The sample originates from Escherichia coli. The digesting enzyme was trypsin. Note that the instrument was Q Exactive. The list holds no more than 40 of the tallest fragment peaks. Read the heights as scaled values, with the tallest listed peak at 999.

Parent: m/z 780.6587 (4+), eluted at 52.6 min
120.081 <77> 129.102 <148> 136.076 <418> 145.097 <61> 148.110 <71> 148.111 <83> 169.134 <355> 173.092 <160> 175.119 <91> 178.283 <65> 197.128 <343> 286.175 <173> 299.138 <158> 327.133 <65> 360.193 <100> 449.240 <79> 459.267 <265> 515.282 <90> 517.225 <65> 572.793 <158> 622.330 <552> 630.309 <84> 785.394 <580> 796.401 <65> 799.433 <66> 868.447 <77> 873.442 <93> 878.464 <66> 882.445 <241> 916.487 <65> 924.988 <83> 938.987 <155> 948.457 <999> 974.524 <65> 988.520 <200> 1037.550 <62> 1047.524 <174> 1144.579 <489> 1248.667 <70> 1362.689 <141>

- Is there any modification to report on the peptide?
  No modification to report.

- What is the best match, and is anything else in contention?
  TALYTKAEQQLDKDSAIVPVYYYVNAR (confidence 99%)

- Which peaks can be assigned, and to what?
  175.12 is y1, 459.27 is y4, 622.33 is y5, 785.39 is y6, 948.46 is y7, 1047.52 is y8, 1144.58 is y9, 572.79 is y9²⁺, 173.09 is b2, 286.18 is b3, 449.24 is b4, 878.46 is b8, 1362.69 is b12, 882.45 is b16²⁺, 938.99 is b17²⁺, 988.52 is b18²⁺, 873.44 is b16-H2O²⁺, 145.10 is a2, 169.13 is internal-VP-CO, 197.13 is internal-VP, 299.14 is internal-YY-CO, 327.13 is internal-YY, 360.19 is internal-PVY, 136.08 is Imm-Y